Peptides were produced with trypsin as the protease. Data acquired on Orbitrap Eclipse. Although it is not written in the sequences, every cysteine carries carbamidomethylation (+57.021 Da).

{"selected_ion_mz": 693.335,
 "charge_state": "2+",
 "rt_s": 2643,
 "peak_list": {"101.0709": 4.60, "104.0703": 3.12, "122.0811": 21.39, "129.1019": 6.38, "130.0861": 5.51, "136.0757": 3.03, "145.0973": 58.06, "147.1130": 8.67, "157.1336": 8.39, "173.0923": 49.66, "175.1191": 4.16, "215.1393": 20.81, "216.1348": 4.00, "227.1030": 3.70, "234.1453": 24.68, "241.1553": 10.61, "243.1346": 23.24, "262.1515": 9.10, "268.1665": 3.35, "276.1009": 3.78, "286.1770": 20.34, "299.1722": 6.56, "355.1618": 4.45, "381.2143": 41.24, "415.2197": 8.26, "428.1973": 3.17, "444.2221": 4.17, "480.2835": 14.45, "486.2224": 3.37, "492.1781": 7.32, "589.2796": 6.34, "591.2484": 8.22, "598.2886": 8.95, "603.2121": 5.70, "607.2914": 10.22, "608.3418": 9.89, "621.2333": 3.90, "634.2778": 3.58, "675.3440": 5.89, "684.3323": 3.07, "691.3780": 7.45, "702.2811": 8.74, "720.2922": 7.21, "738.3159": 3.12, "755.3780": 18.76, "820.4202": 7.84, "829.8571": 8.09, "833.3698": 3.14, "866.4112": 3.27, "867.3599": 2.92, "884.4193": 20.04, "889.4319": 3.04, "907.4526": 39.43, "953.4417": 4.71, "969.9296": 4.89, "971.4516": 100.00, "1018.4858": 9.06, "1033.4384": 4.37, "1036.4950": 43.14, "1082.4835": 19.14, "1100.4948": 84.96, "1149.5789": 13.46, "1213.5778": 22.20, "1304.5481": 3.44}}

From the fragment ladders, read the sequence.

In neutral form, the 2+ precursor at m/z 693.335 has a mass of 1384.655 Da.

y-ion series, C-terminus onward, starting at 19.018 (water plus a proton):
y1 147.1130: +128.0952 = K
y2 234.1453: +87.0323 = S
y3 381.2143: +147.0690 = F
y4 480.2835: +99.0692 = V
y5 608.3418: +128.0583 = Q
y6 755.3780: +147.0362 = M(+15.99)
y7 884.4193: +129.0413 = E
y8 971.4516: +87.0323 = S
y9 1100.4948: +129.0432 = E
y10 1213.5778: +113.0830 = L/I
Delta mass, final y ion to intact peptide (MH+): 172.08 = a gap that fits A + T (order open)

b series, N-terminal residue first, counted from a proton (1.007):
b2 173.0923: +172.0850 = a gap that fits A + T (order open)
b3 286.1770: +113.0847 = L/I
b4 415.2197: +129.0427 = E

From these steps alone: [172.0850]LESEM(ox)QVFSK. Any L could be I.

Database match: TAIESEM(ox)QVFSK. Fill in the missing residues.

TA weighs 172.085, for the gap of 172.0850.
Total: 1384.654 Da calculated, 1384.655 Da from the precursor.

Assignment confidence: firm
Fragment assignments: y1 +K at 147.1130, y2 +S at 234.1453, y3 +F at 381.2143, y4 +V at 480.2835, y5 +Q at 608.3418, y6 +M(ox) at 755.3780, y7 +E at 884.4193, y8 +S at 971.4516, y9 +E at 1100.4948, y10 +I at 1213.5778, y10++ at 607.2914, b2 +TA at 173.0923, b3 +I at 286.1770, b4 +E at 415.2197, y1-H2O at 129.1019, y1-NH3 at 130.0861, y2-H2O at 216.1348, y6-CH4SO at 691.3780, y7-CH4SO at 820.4202, y7-H2O at 866.4112, y8-CH4SO at 907.4526, y8-H2O at 953.4417, y9-CH4SO at 1036.4950, y9-H2O at 1082.4835, y10-CH4SO at 1149.5789, y10-H2O++ at 598.2886, b3-H2O at 268.1665, a2 at 145.0973, prec-H2O++ at 684.3323, internal-IE-CO at 215.1393, internal-IE at 243.1346, internal-M(ox)Q at 276.1009, internal-SEM(ox)Q at 492.1781, Imm-Q at 101.0709